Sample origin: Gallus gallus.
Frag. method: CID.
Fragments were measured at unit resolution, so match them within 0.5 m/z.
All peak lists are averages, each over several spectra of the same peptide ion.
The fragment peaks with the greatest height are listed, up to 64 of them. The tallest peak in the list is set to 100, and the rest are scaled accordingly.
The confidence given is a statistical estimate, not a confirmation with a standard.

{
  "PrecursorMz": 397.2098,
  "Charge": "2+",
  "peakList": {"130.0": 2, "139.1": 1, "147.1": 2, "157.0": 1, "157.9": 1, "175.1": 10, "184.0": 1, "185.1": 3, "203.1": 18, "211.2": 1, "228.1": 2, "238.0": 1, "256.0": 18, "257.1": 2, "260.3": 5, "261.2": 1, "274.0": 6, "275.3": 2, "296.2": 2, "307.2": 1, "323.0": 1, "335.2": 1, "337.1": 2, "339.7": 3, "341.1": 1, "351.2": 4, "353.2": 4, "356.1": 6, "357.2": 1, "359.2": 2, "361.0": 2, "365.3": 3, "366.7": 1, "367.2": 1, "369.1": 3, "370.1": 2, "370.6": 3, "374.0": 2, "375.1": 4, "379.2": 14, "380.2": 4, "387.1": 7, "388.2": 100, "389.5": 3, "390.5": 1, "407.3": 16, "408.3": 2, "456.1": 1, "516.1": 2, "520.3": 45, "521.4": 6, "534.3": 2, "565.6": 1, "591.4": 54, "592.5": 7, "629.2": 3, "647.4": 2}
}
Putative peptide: DSAIM(+15.99)LK (0.99)
Modified residues: oxidation on M5
Formula: C33H60N8O12S
Matched intensity: 77%
Protein: Ovotransferrin (P02789)
Protein positions: 321-327
Fragment annotation: 175.1 [a2+], 185.1 [b2-H2O+], 203.1 [b2+], 256.0 [b3-H2O+], 260.3 [y2+], 274.0 [b3+], 339.7 [y6++], 359.2 [a4+], 387.1 [b4+], 388.2 [prec-H2O++], 407.3 [y3+], 408.3 [y3+ 13C], 520.3 [y4+], 521.4 [y4+ 13C], 534.3 [b5+], 591.4 [y5+], 592.5 [y5+ 13C], 647.4 [b6+]